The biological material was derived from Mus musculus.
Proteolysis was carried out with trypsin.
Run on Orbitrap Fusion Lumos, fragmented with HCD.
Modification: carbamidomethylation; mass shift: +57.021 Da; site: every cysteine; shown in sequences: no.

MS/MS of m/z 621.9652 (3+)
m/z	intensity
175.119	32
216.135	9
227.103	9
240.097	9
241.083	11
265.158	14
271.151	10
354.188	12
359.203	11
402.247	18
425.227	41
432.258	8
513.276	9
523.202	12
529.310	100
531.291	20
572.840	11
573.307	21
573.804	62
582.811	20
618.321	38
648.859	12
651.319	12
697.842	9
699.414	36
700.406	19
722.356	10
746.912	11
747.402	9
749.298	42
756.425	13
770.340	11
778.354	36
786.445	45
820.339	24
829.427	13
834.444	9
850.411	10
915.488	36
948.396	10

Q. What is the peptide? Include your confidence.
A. SKIEELEEQCSEINR
Confidence: 0.99

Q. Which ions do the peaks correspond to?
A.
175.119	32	y1
216.135	9	b2
227.103	9	none
240.097	9	none
241.083	11	none
265.158	14	none
271.151	10	y2-H2O
354.188	12	none
359.203	11	none
402.247	18	y3
425.227	41	none
432.258	8	none
513.276	9	y4-H2O
523.202	12	none
529.310	100	none
531.291	20	y4
572.840	11	none
573.307	21	none
573.804	62	none
582.811	20	none
618.321	38	y5
648.859	12	none
651.319	12	none
697.842	9	none
699.414	36	none
700.406	19	none
722.356	10	none
746.912	11	none
747.402	9	none
749.298	42	none
756.425	13	none
770.340	11	none
778.354	36	y6
786.445	45	none
820.339	24	none
829.427	13	b7
834.444	9	none
850.411	10	none
915.488	36	none
948.396	10	none

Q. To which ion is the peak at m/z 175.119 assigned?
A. The peak at m/z 175.119 is assigned to y1, which represents the last residue (R), charge 1+.

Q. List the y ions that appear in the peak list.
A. y1, y3, y4, y5 and y6.

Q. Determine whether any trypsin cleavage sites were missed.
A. After K2; 1 in total.

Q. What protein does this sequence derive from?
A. Homer protein homolog 2 (Homer2, Q9QWW1), residues 227 to 241.